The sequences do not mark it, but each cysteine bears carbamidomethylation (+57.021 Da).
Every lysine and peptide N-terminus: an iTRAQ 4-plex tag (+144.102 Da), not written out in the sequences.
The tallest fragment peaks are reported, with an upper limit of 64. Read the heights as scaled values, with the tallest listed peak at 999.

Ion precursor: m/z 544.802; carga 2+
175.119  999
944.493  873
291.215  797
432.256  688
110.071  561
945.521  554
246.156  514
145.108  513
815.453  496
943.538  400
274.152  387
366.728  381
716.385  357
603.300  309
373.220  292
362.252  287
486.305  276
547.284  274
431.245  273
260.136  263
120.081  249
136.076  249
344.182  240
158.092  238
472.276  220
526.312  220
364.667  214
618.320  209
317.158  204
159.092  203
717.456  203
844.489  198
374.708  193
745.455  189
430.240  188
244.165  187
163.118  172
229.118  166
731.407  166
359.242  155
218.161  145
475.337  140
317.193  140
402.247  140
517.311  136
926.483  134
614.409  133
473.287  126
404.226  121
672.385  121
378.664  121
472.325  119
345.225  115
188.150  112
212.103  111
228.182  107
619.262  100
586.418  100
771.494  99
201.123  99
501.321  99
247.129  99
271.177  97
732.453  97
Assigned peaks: 175.119 (y1) | 246.156 (a1) | 145.108 (tag ion) | 815.453 (y6) | 274.152 (b1) | 716.385 (y5) | 603.300 (y4) | 373.220 (b2) | 486.305 (b3) | 158.092 (y1-17) | 159.092 (imm. W) | 672.385 (b4) | 345.225 (a2)
Suggested sequence: EVLWQNR
Est. probability: 98%
PTMs: only the fixed ones
Calculated mass: 1087.5896 Da
Share of listed intensity explained: 29%
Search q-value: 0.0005
Taxon: Mus musculus
Precursor neutral mass: 1087.589 Da
Order not shown by the fragments: Q5-N6

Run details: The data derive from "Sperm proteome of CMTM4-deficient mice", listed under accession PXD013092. The specimen is from Mus musculus. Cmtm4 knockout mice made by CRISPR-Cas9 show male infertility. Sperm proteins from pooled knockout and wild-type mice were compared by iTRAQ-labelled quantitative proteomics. Experimental condition: material: sperm; itraq mix: Cmtm4 knockout and wild type. Enzyme used for proteolysis: trypsin. The measurements were made on Q Exactive.